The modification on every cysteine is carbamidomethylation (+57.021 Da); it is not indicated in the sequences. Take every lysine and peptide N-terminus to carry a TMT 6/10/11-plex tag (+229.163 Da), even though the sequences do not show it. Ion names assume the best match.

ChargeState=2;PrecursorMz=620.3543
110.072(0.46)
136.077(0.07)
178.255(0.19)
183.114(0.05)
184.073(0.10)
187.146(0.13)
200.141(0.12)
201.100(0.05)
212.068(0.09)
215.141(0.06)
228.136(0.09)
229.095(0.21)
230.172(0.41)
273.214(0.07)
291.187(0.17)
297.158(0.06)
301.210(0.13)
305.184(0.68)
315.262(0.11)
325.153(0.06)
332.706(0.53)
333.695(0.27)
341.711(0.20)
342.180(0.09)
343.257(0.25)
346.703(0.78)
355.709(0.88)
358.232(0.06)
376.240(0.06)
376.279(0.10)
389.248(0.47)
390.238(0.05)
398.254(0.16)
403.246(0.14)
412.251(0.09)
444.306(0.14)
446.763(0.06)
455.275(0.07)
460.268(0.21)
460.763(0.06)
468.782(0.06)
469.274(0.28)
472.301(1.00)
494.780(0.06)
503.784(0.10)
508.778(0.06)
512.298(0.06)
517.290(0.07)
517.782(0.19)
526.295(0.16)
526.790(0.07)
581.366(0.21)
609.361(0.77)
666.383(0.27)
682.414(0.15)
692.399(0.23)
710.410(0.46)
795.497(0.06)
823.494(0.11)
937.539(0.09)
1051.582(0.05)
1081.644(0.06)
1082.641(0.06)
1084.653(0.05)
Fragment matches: immonium H at 110.072, internal TI-CO at 187.146, internal IN-CO at 200.141, internal NN-CO at 201.100, internal TI at 215.141, internal IN at 228.136, internal NN at 229.095, intact tag at 230.172, a1+ at 315.262, internal INN at 342.180, b1+ at 343.257, b4-H2O++ at 346.703, b4++ at 355.709, b5-H2O++ at 403.246, b5++ at 412.251, a2+ at 444.306, b6-H2O++ at 460.268, b6-NH3++ at 460.763, b6++ at 469.274, b2+ at 472.301, b7-H2O++ at 517.290, b7-NH3++ at 517.782, b7++ at 526.295, a3+ at 581.366, b3+ at 609.361, a4+ at 682.414, b4-H2O+ at 692.399, b4+ at 710.410, a5+ at 795.497, b5+ at 823.494, b6+ at 937.539, b7+ at 1051.582
Rank 1: LEHTINNLG, probability 98%
Modified residues: only the fixed ones
Molecular formula: C51[13C]4H91N14[15N]O17
Calculated mass: 1238.6822 Da
Error: +9.6 ppm
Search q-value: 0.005
Source protein: Flagellin (Dhaf_4189, B8FTV4)
Measured neutral mass: 1238.694 Da
Peptide ends: one end was not made by the enzyme
Order not shown by the fragments: L8-G9

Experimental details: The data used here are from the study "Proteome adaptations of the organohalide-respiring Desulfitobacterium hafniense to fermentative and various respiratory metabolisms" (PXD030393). Sampled organism(s): Desulfitobacterium hafniense DCB-2. Sample details: strain: DCB-2; material: cells; extract: OFF-Gel peptide fraction; fraction: 04. Digested with trypsin. Which instrument and fragmentation? Orbitrap Fusion Lumos and HCD.